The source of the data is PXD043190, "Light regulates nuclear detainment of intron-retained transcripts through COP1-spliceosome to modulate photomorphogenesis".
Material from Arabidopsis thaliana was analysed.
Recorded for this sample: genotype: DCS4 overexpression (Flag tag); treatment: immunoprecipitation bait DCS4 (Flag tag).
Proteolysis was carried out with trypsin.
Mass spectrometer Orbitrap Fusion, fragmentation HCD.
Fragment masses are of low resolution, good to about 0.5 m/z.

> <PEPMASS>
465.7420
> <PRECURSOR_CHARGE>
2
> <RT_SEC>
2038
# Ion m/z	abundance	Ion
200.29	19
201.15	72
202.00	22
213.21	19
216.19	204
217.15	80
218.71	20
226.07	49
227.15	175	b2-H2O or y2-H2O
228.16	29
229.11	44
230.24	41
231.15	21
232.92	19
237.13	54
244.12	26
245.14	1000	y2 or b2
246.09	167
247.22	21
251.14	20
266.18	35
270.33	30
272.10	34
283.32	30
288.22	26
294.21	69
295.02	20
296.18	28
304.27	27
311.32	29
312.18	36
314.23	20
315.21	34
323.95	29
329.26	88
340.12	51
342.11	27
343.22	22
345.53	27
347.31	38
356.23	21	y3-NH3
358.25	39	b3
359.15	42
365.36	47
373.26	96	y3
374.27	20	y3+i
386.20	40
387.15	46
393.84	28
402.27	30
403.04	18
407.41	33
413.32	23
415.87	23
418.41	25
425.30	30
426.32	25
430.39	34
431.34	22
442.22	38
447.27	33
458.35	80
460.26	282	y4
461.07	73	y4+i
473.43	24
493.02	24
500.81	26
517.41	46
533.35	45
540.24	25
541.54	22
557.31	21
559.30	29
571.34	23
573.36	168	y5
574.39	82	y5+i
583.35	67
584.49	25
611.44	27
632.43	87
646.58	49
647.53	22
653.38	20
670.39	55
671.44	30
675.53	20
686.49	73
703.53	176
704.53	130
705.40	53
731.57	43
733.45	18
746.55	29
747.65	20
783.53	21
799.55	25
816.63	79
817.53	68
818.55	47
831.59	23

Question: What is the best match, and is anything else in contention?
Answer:
#1 EDLLSKPE [0.99]

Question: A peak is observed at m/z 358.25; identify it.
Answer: At m/z 358.25: b3, corresponding to the first 3 residues (EDL), charge 1+.

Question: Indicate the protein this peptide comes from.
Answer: Polyprotein of EF-Ts, chloroplastic (PETs, Q9SZD6), residues 646 to 653; number of other genes with the same peptide: 1.

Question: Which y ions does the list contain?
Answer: y3, y4 and y5.